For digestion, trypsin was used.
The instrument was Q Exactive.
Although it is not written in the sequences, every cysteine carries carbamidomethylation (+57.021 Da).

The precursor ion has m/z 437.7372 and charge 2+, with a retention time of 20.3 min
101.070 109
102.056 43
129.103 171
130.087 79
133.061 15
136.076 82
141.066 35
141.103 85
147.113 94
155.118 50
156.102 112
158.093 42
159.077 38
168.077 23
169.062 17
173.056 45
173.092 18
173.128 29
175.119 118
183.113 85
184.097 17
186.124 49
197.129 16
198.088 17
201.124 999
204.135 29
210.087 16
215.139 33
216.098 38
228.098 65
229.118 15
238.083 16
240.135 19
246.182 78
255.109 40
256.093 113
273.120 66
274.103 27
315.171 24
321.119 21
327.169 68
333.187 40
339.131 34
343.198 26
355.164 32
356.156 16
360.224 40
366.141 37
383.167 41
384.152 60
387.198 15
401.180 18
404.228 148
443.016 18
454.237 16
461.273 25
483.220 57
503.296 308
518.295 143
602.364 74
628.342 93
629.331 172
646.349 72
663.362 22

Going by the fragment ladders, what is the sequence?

For the precursor at m/z 437.7372 in charge state 2+, the neutral mass is 873.460 Da.

The y series is read from the C-terminus and starts from water plus a proton (19.018):
y1 147.113: +128.095 = K
y2 246.182: +99.069 = V
y3 360.224: +114.042 = N
y4 461.273: +101.049 = T
y5 518.295: +57.022 = G
y6 646.349: +128.054 = Q
How far from the last y ion to MH+? 228.12 = tentatively D + L/I, or E + V, order unknown

Sequence with mass gaps: [228.12]QGTNVK.

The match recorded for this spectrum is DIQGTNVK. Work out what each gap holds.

Gap 228.12 -> DI (228.111)
Its calculated mass is 873.456 Da, and the precursor gives 873.460.

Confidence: very strong, 99%
Assignments: 147.113 y1, 246.182 y2, 360.224 y3, 461.273 y4, 518.295 y5, 646.349 y6, 229.118 b2, 129.103 y1-H2O, 130.087 y1-NH3, 343.198 y3-NH3, 628.342 y6-H2O, 629.331 y6-NH3, 315.171 y6-NH3 2+, 201.124 a2, 141.066 int(GT-H2O), 159.077 int(GT), 198.088 int(TN-H2O), 216.098 int(TN), 255.109 int(GTN-H2O), 273.120 int(GTN), 401.180 int(QGTN), 101.070 Imm-Q
Probable second peptide in the scan: DGTVVASAR/2 at m/z 438.23, with 173.056 b2, 175.119 y1, 274.103 b3, 333.187 y3, 404.228 y4, 503.296 y5, 602.364 y6